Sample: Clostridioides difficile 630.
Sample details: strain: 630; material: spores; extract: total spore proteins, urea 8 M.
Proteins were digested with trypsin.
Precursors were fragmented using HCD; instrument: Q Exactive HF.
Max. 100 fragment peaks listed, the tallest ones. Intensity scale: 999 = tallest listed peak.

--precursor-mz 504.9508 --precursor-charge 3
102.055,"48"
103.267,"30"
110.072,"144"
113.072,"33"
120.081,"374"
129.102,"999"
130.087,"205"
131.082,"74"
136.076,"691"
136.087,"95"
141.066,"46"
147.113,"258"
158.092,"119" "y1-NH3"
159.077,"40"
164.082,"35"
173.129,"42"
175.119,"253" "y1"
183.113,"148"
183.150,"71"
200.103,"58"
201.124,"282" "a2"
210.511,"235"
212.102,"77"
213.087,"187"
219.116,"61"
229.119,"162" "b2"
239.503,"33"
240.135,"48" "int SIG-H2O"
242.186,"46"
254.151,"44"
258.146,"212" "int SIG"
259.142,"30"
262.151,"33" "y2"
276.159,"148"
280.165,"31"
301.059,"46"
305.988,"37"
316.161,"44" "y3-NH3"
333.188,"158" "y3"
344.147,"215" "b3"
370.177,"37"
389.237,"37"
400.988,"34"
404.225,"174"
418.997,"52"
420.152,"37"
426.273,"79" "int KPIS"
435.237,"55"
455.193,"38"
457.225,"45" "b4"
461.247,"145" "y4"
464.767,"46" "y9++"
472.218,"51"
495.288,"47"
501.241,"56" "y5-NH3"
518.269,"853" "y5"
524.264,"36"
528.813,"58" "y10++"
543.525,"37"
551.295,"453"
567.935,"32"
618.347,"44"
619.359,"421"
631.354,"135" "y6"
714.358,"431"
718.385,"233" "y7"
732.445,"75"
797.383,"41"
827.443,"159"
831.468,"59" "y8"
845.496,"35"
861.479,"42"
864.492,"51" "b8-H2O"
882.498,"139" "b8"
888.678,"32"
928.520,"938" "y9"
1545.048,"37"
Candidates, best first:
1) LDDIKPISIGQASR 99%
PTMs: none | Monoisotopic mass: 1511.8308 Da | Error: -0.1 ppm | Backbone bonds with an ion: 12 of 13 | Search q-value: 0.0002 | Source protein: tRNA uridine 5-carboxymethylaminomethyl modification enzyme MnmG (mnmG, Q181S8) | Organism: Clostridioides difficile | Residues the ladder does not order: L1-D2
Probable second peptide in the scan: GTAQNPDIYFQTR, 3+, precursor 504.25. Ions: 159.077 b2, 404.225 y3, 472.218 b5, 551.295 y4, 714.358 y5, 797.383 b8, 827.443 y6